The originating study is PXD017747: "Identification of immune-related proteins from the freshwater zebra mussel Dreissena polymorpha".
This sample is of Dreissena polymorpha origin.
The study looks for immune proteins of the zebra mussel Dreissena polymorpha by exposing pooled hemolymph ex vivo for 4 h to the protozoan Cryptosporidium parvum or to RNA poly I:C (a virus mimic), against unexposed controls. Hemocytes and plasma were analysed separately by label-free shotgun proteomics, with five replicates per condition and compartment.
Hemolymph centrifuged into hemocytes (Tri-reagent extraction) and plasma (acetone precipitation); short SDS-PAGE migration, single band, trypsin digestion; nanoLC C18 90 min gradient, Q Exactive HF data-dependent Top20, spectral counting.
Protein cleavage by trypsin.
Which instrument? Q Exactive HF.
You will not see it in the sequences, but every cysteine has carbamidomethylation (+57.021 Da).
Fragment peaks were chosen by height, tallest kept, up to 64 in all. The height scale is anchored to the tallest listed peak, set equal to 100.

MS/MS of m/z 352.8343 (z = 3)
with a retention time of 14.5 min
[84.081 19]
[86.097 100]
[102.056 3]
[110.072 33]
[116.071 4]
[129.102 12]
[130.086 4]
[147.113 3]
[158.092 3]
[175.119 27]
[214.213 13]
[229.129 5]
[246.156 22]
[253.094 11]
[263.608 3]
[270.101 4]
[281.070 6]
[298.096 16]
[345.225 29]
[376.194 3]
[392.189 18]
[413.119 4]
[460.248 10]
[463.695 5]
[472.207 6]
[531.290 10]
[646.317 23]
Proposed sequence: LCHDADVAR, firm
PTMs: only the fixed ones; Elemental formula: C42H69N15O15S; Calculated mass: 1055.4818 Da; Precursor mass error: -0.7 ppm; Matched intensity: 82%; Cleavages seen: 8 of 8; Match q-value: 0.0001; Source protein: Uroporphyrinogen decarboxylase (DPMN_083574, A0A9D4BB84); Protein positions: 155-163; Taxon: Dreissena polymorpha
Annotation: 86.097 -> Imm-L/I; 110.072 -> Imm-H; 345.225 -> y3; 175.119 -> y1; 646.317 -> y6; 246.156 -> y2; 392.189 -> y7^2+; 298.096 -> int CH; 253.094 -> int HD; 460.248 -> y4; 531.290 -> y5; 472.207 -> y8^2+; 463.695 -> y8-17^2+; 229.129 -> y2-17; 270.101 -> int CH-28; 158.092 -> y1-17; 263.608 -> b4^2+